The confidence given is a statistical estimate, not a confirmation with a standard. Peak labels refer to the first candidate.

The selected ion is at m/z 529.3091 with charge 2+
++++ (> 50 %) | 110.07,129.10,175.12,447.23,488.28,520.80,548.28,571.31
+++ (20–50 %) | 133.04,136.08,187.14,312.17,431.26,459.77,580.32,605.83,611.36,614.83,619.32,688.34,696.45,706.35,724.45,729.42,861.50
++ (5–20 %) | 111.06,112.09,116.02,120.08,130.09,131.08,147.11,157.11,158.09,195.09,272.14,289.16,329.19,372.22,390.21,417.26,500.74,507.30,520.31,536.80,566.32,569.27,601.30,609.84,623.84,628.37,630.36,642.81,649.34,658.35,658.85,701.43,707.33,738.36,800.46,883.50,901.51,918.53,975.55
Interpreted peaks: 175.12 = y1 +R; 329.19 = y3 +PG; 800.46 = y8; 901.51 = y9 +T; 630.36 = b6; 729.42 = b7 +V; 883.50 = b9 +PG; 157.11 = y1-H2O; 158.09 = y1-NH3; 312.17 = y3-NH3; 701.43 = a7; 520.31 = parent-H2O++; 520.80 = parent-NH3++; 112.09 = imm R-NH3
Best match: RTTSLAVPGR, probability 0.85 or another sequence or form, probability 0.15
Formula: C44H80N16O14; Precursor mass error: -0.3 ppm; Explained intensity: 19%; Bond coverage: 5 of 9; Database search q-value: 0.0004; Species: Dehalobacter restrictus; Measured neutral mass: 1056.604 Da; Cleavage: one end was not made by the enzyme

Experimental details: The sample was taken from Dehalobacter restrictus. The sample was digested using trypsin. Fragmentation was carried out by HCD, with Orbitrap Exploris 480 as the instrument.